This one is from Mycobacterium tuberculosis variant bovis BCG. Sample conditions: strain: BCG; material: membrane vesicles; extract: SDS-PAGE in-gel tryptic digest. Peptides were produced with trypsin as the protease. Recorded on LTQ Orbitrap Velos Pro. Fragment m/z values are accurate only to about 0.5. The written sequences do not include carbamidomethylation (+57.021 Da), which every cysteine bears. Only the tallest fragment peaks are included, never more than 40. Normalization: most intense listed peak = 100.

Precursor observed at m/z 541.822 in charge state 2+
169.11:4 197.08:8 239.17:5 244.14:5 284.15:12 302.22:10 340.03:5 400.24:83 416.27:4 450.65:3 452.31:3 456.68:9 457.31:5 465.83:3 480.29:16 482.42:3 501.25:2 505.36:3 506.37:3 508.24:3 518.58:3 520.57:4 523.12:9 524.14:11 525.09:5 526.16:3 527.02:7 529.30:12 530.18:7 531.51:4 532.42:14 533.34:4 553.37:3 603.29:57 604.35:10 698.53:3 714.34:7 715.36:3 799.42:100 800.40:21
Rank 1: LGIPVPYAPR
Confidence: very likely, 90%
Monoisotopic mass: 1081.6284 Da
Matched intensity: 68%
Protein: Lysoplasmalogenase (Rv1401, P9WG51)
Protein positions: 15-24
Fragment annotation: 799.42 [y7] | 400.24 [y7++] | 603.29 [y5] | 800.40 [y7 13C] | 480.29 [b5] | 284.15 [b3] | 302.22 [y5++] | 604.35 [y5 13C] | 456.68 [y8++] | 506.37 [y4] | 452.31 [a5]